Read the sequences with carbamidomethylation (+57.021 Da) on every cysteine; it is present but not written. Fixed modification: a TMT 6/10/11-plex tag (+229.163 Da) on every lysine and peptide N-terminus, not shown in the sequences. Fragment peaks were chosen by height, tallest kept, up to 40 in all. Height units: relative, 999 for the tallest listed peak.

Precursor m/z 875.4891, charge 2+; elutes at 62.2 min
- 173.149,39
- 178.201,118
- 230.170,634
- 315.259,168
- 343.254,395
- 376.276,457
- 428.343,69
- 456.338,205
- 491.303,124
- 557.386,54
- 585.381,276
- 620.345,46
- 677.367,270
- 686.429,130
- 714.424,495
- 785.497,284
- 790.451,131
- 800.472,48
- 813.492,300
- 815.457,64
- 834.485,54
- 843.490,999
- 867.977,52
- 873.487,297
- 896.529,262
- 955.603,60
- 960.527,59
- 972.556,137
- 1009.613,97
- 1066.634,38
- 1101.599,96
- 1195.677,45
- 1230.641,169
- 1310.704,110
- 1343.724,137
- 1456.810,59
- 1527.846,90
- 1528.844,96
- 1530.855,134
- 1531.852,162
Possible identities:
* LIEEVM[Oxidation]IGEDK [0.99]
Mods: oxidation on M6
Molecular formula: C71[13C]8H134N14[15N]2O25S
Monoisotopic mass: 1748.9636 Da
Explained intensity: 87%
Bond coverage: 10 of 10
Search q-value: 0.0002
Source protein: T-complex protein 1 subunit beta (Cct2, P80314)
Residues: 348-358
Neutral mass: 1748.964 Da
Order taken from the database: none
Identified fragments:
| m/z | ion |
|---|---|
| 376.276 | y1 +K |
| 491.303 | y2 +D |
| 620.345 | y3 +E |
| 677.367 | y4 +G |
| 790.451 | y5 +I |
| 343.254 | b1 +L |
| 456.338 | b2 +I |
| 585.381 | b3 +E |
| 714.424 | b4 +E |
| 813.492 | b5 +V |
| 960.527 | b6 +M[Oxidation] |
| 873.487 | y6-64 |
| 972.556 | y7-64 |
| 1101.599 | y8-64 |
| 1230.641 | y9-64 |
| 1343.724 | y10-64 |
| 896.529 | b6-64 |
| 1009.613 | b7-64 |
| 1066.634 | b8-64 |
| 1195.677 | b9-64 |
| 1310.704 | b10-64 |
| 315.259 | a1 |
| 428.343 | a2 |
| 557.386 | a3 |
| 686.429 | a4 |
| 785.497 | a5 |
| 843.490 | prec-64^2+ |
| 230.170 | cleaved tag |

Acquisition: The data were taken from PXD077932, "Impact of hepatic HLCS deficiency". In terms of species, the sample is from Mus musculus. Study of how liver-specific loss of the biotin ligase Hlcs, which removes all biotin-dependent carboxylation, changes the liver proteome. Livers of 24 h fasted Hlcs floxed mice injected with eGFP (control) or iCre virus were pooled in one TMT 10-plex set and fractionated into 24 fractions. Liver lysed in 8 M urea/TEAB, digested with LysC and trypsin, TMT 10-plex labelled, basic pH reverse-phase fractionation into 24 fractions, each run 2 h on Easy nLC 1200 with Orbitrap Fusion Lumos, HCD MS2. Conditions of this sample: run type: fraction series; material: liver; genotype: Hlcs floxed; time: 24 h fasted; tmt mix: eGFP-injected control and iCre-injected Hlcs liver knockout; fraction: 13. Proteolytic enzyme: trypsin. The instrument in this experiment was Orbitrap Fusion Lumos; ions were fragmented by HCD.